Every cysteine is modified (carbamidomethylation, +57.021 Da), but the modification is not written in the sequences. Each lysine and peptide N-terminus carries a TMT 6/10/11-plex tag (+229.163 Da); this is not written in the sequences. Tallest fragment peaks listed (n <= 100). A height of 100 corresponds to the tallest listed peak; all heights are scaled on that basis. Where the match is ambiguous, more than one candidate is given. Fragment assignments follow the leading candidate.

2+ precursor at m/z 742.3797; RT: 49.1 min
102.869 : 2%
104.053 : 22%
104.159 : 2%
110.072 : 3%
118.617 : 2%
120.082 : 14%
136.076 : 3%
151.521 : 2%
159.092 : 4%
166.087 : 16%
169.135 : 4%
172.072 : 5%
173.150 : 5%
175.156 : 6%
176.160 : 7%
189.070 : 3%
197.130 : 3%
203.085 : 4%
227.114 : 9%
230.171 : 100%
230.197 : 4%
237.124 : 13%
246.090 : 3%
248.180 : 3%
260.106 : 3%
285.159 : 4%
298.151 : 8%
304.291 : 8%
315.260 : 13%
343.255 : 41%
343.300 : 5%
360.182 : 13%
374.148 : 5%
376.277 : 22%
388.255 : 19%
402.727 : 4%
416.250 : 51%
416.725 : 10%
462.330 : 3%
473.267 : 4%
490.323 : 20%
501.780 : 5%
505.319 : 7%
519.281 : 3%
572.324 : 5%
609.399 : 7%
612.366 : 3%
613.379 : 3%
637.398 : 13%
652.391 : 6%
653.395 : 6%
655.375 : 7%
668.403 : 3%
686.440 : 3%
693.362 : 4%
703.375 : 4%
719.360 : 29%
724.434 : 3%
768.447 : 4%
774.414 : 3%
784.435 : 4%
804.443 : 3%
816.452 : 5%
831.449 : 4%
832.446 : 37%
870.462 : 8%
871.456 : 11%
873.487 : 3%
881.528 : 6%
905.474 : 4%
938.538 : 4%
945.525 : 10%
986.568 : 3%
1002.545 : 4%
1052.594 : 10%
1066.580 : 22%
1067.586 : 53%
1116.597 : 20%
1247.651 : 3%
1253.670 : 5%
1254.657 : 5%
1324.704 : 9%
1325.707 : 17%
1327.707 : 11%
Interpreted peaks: [(166.087, "y1 +F"), (237.124, "y2 +A"), (572.324, "b3 +VNE"), (719.360, "b4 +M[+15.9949]"), (832.446, "b5 +I"), (945.525, "b6 +I"), (1002.545, "b7 +G"), (1116.597, "b9 +GG"), (1247.651, "b10 +M"), (768.447, "b5-CH4SO"), (881.528, "b6-CH4SO"), (1052.594, "b9-CH4SO"), (172.072, "int(GGG)"), (246.090, "int(GGM)"), (260.106, "int(GMA)"), (285.159, "int(IGGG)"), (104.053, "immonium M"), (120.082, "immonium F"), (230.171, "whole tag")]
Suggested sequence: VNEM[+15.9949]IIGGGMAF
Certainty: 0.99
Modifications: oxidation on M4 | Cleavages seen: 8 of 11 | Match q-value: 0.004

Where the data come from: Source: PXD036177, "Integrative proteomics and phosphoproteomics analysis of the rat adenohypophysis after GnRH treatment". The sample was obtained from Rattus norvegicus. The sample: material: adenohypophysis; multiplexed conditions: negative control and GnRH (gonadorelin) treated. Peptides were generated by digestion with trypsin. Acquisition details: instrument Q Exactive HF, fragmentation HCD.